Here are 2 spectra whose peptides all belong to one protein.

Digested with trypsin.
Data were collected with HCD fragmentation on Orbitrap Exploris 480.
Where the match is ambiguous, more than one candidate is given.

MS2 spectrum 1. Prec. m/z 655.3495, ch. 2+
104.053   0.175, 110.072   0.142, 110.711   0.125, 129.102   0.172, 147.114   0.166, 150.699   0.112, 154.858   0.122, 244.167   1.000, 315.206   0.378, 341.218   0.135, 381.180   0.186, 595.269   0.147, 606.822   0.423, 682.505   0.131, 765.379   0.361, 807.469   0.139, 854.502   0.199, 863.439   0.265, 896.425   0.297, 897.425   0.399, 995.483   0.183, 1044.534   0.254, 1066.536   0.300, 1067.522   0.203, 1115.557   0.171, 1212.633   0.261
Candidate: PPADVDVAMVAPK
Conf.: 0.99
Lower-ranked matches: nothing close
Ions assigned: {"104.053": "immonium M", "129.102": "y1-H2O", "147.114": "y1", "244.167": "y2", "315.206": "y3", "381.180": "b4", "595.269": "b6", "606.822": "y12++", "765.379": "b8", "896.425": "b9", "995.483": "b10", "1044.534": "y10", "1066.536": "b11", "1115.557": "y11", "1212.633": "y12"}

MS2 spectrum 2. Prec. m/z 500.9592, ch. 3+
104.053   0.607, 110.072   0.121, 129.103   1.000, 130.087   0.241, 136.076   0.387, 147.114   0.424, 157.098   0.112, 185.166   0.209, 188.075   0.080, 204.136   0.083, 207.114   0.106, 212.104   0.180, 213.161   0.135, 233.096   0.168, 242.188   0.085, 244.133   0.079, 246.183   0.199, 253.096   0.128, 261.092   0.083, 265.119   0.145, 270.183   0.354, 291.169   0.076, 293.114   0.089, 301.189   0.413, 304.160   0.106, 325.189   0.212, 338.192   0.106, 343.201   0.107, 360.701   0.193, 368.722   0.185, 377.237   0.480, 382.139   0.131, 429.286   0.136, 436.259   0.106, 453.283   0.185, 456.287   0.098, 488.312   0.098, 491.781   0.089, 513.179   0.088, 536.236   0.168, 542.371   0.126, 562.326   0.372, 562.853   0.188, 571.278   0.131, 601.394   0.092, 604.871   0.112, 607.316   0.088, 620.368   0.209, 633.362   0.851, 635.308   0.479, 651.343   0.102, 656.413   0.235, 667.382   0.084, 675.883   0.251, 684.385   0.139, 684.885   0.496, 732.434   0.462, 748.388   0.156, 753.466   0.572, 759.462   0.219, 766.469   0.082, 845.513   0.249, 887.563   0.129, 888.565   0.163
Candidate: YEKDVLPNLKPGK
Conf.: 0.90
Lower-ranked matches: nothing close
Ions assigned: {"129.103": "y1-H2O", "130.087": "y1-NH3", "136.076": "immonium Y", "147.114": "y1", "204.136": "y2", "265.119": "a2", "293.114": "b2", "301.189": "y3", "325.189": "internal LPN", "343.201": "internal KDV", "368.722": "y7-NH3++", "377.237": "y7++", "429.286": "y4", "453.283": "internal PNLK", "456.287": "internal KDVL", "536.236": "b4", "542.371": "y5", "604.871": "y11++", "607.316": "a5", "635.308": "b5", "656.413": "y6", "748.388": "b6", "753.466": "y7"}

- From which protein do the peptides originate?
  Ketol-acid reductoisomerase (NADP(+)) (ilvC, A0A4P6I1G9, Solidesulfovibrio carbinolicus).

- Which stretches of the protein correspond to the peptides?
  YEKDVLPNLKPGK (89-101), PPADVDVAMVAPK (118-130).

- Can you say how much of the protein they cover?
  Residues covered: 26; residues in the protein: 329; coverage: 8%.